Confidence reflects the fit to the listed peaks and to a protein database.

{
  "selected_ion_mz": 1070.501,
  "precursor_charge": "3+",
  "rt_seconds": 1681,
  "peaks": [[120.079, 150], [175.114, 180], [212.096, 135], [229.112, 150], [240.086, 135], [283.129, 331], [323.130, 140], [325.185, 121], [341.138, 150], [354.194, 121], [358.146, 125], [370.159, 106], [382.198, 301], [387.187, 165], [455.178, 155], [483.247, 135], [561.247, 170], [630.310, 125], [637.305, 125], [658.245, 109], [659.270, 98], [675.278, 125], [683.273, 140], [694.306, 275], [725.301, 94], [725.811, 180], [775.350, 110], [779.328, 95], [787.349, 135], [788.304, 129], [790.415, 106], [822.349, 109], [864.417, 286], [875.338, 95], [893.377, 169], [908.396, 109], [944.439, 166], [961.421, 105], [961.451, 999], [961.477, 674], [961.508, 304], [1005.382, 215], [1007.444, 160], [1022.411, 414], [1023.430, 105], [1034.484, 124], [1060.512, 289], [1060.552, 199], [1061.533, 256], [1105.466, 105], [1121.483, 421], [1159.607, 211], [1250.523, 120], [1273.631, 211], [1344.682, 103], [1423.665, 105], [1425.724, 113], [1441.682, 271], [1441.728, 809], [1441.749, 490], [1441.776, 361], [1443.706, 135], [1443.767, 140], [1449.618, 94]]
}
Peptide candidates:
- (cam)-NPENYFAEVEQAAFTPANVVPGIGYSPDR (confidence 45%)
- NPE(cam)NYFAEVEQAAFTPANVVPGIGYSPDR (confidence 25%)
- something else (confidence 30%)
The peaks do not settle the modification site.
Measured neutral mass: 3208.481 Da
Assignments (top candidate):
mz,ion
637.305,y5
694.306,y6
864.417,y8
961.477,y9
1060.552,y10
1159.607,y11
1273.631,y12
1344.682,y13
1441.749,y14
675.278,b5
822.349,b6
893.377,b7
1022.411,b8
1121.483,b9
1250.523,b10
1449.618,b12
944.439,y9-NH3
658.245,b5-NH3
1005.382,b8-NH3
325.185,int(PGIG)
120.079,immonium F

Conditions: Digestion protease: trypsin.